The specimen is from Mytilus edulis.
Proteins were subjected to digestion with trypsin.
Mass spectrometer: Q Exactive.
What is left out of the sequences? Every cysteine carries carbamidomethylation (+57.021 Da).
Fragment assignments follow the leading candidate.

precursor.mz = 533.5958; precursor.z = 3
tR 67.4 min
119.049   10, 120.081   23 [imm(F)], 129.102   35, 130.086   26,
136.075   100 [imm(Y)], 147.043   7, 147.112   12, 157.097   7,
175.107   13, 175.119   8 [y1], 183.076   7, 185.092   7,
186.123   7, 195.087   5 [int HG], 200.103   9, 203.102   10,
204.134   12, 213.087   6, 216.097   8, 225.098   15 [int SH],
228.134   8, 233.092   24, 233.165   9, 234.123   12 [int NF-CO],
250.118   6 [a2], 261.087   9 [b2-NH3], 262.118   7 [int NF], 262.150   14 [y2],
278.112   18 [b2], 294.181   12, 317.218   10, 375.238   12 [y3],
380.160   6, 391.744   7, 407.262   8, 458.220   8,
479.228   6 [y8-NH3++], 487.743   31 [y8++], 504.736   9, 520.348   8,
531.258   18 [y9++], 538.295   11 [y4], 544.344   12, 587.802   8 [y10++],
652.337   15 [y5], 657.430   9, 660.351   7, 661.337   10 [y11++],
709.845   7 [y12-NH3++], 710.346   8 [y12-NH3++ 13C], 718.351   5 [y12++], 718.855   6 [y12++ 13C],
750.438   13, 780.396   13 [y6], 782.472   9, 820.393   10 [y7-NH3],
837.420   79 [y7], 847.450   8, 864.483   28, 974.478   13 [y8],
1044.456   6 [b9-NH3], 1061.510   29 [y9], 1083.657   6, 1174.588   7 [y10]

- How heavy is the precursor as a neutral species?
  Result 1597.766 Da; calc: (m/z − 1.00728) × 3.

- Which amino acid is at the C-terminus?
  The residue is arginine (R).

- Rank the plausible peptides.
  YNFLSHGQNYISR 0.99